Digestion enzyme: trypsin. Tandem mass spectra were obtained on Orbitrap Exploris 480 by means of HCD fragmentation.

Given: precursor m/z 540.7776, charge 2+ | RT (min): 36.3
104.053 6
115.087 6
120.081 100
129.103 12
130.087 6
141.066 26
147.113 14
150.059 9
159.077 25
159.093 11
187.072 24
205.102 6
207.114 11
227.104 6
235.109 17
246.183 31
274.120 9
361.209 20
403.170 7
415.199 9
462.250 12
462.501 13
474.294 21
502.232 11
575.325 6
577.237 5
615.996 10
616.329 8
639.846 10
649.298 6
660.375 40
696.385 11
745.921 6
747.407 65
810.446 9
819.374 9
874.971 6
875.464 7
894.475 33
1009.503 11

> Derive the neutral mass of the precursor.
From (m/z − 1.00728) × 2 we get 1079.541 Da.

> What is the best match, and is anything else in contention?
ADFSWLDVK
Conf.: 0.99

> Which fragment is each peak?
120.081 [imm(F)], 129.103 [y1-H2O], 130.087 [y1-NH3], 147.113 [y1], 159.077 [a2], 159.093 [imm(W)], 187.072 [b2], 207.114 [int. FS-CO], 235.109 [int. FS], 246.183 [y2], 274.120 [int. SW], 361.209 [y3], 415.199 [int. WLD], 474.294 [y4], 502.232 [int. SWLD], 660.375 [y5], 747.407 [y6], 894.475 [y7], 1009.503 [y8]

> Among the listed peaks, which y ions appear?
y1, y2, y3, y4, y5, y6, y7 and y8.

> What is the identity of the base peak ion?
It is imm(F) at m/z 120.081: the immonium ion of phenylalanine.

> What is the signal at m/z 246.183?
The peak at m/z 246.183 is the ion y2, which here means the last 2 residues (VK), charge 1+.

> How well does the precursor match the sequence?
By calculation the m/z is 540.7717, which means an error of +11.0 ppm.